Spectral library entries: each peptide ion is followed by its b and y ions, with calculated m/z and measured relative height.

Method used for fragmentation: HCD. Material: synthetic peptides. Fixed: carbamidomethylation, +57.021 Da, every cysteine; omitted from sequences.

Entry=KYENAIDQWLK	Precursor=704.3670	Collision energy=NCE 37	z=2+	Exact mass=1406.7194
# Product m/z	Abund	Annotation
147.113	10000	y1
260.197	7612	y2
292.166	2805	b2
360.190	181	b6(2+)
417.703	228	b7(2+)
421.208	3236	b3
446.276	6298	y3
535.251	1034	b4
574.335	4103	y4
574.772	233	b9(2+)
606.288	3548	b5
631.314	182	b10(2+)
689.362	5318	y5
719.372	3694	b6
802.446	2725	y6
834.399	4012	b7
873.483	2139	y7
962.458	4046	b8
987.526	2356	y8
1116.568	3034	y9
1148.537	1059	b9
1261.621	220	b10
1279.632	2010	y10
END

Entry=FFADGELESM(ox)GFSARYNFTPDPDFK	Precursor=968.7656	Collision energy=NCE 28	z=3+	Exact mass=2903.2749
# Product m/z	Abund	Annotation
147.113	643	y1
294.181	4968	y2
295.144	5703	b2
366.181	1083	b3
481.208	1417	b4
506.261	10000	y4
538.230	576	b5
718.341	1470	y6
779.370	1313	y13(2+)
780.356	873	b7
819.388	931	y7
881.415	1292	y15(2+)
954.933	875	y16(2+)
966.457	1432	y8
998.449	3511	y17(2+)
1062.970	2915	y18(2+)
1119.512	3586	y19(2+)
1212.544	2460	y21(2+)
1270.058	2462	y22(2+)
1305.576	4639	y23(2+)
1306.058	7974	b23(2+)
END

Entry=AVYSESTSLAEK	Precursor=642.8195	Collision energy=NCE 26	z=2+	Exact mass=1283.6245
# Product m/z	Abund	Annotation
147.113	1588	y1
171.113	5054	b2
276.155	861	y2
334.176	2263	b3
347.193	1122	y3
421.208	737	b4
547.309	981	y5
557.767	6011	y10(2+)
607.301	1725	y11(2+)
648.356	1385	y6
735.388	5439	y7
864.431	5581	y8
951.463	8267	y9
1114.526	10000	y10
END

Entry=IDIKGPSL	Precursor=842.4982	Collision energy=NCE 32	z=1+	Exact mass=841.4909
# Product m/z	Abund	Annotation
219.134	518	y2
229.118	3545	b2
316.187	2388	y3
342.202	2732	b3
373.208	3608	y4
470.297	2009	b4
501.303	10000	y5
527.319	6445	b5
614.387	5674	y6
624.372	477	b6
711.404	869	b7
729.414	1315	y7
END

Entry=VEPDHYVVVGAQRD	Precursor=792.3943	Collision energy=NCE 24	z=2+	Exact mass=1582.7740
# Product m/z	Abund	Annotation
229.118	439	b2
489.242	140	y4
546.263	1076	y5
572.299	2578	y10(2+)
578.257	428	b5
629.812	146	y11(2+)
645.331	602	y6
678.339	10000	y12(2+)
725.875	525	b13(2+)
741.320	559	b6
742.860	514	y13(2+)
744.400	1270	y7
840.389	469	b7
843.468	1014	y8
939.457	345	b8
1006.532	851	y9
1038.526	411	b9
1143.591	232	y10
1355.670	695	y12
END

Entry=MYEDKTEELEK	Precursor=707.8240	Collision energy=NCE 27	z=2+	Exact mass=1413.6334
# Product m/z	Abund	Annotation
147.113	4243	y1
276.155	2996	y2
295.111	6919	b2
389.239	2043	y3
424.154	2340	b3
438.737	600	y7(2+)
496.251	1067	y8(2+)
513.708	247	b8(2+)
518.282	1782	y4
539.181	2119	b4
560.772	4666	y9(2+)
570.250	289	b9(2+)
634.771	223	b10(2+)
642.304	10000	y10(2+)
647.325	1561	y5
667.276	894	b5
748.372	4919	y6
768.323	781	b6
876.467	3828	y7
897.366	729	b7
991.494	5977	y8
1026.408	1744	b8
1120.537	8379	y9
1139.493	1733	b9
1268.535	2095	b10
1283.600	2382	y10
END

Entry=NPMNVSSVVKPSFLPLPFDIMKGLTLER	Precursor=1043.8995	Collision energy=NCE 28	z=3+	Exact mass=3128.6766
# Product m/z	Abund	Annotation
175.119	3125	y1
212.103	3137	b2
304.162	544	y2
343.143	5410	b3
417.246	1577	y3
457.186	4329	b4
518.293	844	y4
530.813	369	y9(2+)
556.255	4246	b5
588.326	575	y10(2+)
643.287	441	b6
661.860	399	y11(2+)
688.399	4963	y6
710.387	10000	y12(2+)
730.319	451	b7
766.929	477	y13(2+)
799.424	609	b15(2+)
815.455	3726	y14(2+)
816.494	4116	y7
829.387	1301	b8
871.997	534	y15(2+)
928.456	2119	b9
945.531	992	y16(2+)
947.534	3325	y8
1035.540	695	b19(2+)
1037.574	2520	y18(2+)
1060.618	2686	y9
1101.621	496	y19(2+)
1151.156	551	y20(2+)
1153.603	639	b11
1175.645	1304	y10
1287.722	1985	y23(2+)
1322.714	1147	y11
1337.256	500	y24(2+)
1387.704	932	b13
1394.277	568	y25(2+)
1419.766	8457	y12
1500.788	1141	b14
1532.850	991	y13
1629.903	4558	y14
1710.925	364	b16
1742.987	446	y15
END

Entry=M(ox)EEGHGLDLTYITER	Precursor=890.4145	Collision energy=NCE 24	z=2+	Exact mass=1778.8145
# Product m/z	Abund	Annotation
175.119	2913	y1
277.085	2010	b2
304.162	618	y2
405.209	3799	y3
406.128	2404	b3
463.149	881	b4
518.293	2338	y4
600.208	7319	b5
657.230	2417	b6
659.344	4470	y11(2+)
681.357	2996	y5
687.854	2822	y12(2+)
752.376	4915	y13(2+)
770.314	2812	b7
782.404	2861	y6
816.897	372	y14(2+)
885.341	4441	b8
895.488	6108	y7
998.425	1207	b9
1010.515	4724	y8
1099.472	748	b10
1123.599	2603	y9
1180.621	10000	y10
1262.536	1159	b11
1317.680	1764	y11
1374.701	2859	y12
1476.667	398	b13
1503.744	800	y13
1605.710	728	b14
END

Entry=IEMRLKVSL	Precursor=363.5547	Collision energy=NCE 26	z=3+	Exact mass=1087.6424
# Product m/z	Abund	Annotation
132.102	1160	y1
219.134	2330	y2
243.134	293	b2
318.202	199	y3
423.765	2937	y7(2+)
435.765	186	b7(2+)
446.297	143	y4
479.281	1858	b8(2+)
488.286	10000	y8(2+)
530.276	105	b4
559.381	102	y5
771.455	156	b6
END

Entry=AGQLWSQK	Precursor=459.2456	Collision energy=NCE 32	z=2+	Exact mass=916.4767
# Product m/z	Abund	Annotation
129.066	4832	b2
147.113	5728	y1
257.124	7041	b3
274.645	254	y4(2+)
275.171	2190	y2
362.203	9751	y3
370.208	406	b4
548.283	10000	y4
661.367	8374	y5
789.425	1498	y6
846.447	2534	y7
END